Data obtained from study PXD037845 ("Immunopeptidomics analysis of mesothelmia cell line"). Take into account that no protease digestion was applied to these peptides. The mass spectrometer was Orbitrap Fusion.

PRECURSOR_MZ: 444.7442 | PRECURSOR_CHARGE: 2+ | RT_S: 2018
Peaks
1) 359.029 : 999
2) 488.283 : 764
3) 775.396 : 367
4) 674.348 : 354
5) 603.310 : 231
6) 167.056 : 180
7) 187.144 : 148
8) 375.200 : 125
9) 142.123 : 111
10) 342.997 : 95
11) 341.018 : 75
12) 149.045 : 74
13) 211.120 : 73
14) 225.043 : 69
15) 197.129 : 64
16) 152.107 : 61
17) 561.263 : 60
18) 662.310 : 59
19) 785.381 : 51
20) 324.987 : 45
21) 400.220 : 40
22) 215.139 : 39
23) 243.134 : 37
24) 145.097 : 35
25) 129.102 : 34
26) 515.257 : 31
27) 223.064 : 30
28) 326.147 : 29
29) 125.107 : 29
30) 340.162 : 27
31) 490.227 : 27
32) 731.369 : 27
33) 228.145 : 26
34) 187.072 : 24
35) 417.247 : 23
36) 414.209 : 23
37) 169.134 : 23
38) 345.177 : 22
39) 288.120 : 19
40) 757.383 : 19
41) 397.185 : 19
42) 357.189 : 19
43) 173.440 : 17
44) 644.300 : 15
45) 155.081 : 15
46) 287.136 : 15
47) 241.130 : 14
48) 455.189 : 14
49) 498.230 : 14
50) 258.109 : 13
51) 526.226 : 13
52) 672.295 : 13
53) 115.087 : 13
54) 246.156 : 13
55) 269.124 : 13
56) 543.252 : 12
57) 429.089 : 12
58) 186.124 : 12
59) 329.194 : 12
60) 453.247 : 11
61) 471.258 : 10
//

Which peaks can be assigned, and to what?
417.247 -> y3 +REL | 488.283 -> y4 +A | 603.310 -> y5 +D | 674.348 -> y6 +A | 775.396 -> y7 +T | 215.139 -> b2 +LT | 757.383 -> b7 | 243.134 -> y2-H2O | 400.220 -> y3-NH3 | 471.258 -> y4-NH3 | 197.129 -> b2-H2O | 187.144 -> a2 | 187.072 -> internal-AD | 228.145 -> internal-AR | 258.109 -> internal-ADA | 288.120 -> internal-TAD | 357.189 -> internal-ARE | 414.209 -> internal-ADAR

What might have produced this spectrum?
LTADAREL - 99%

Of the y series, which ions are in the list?
y3, y4, y5, y6 and y7.

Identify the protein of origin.
LIM and senescent cell antigen-like-containing domain protein 1 (LIMS1, P48059), residues 168 to 175.

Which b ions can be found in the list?
b2 and b7.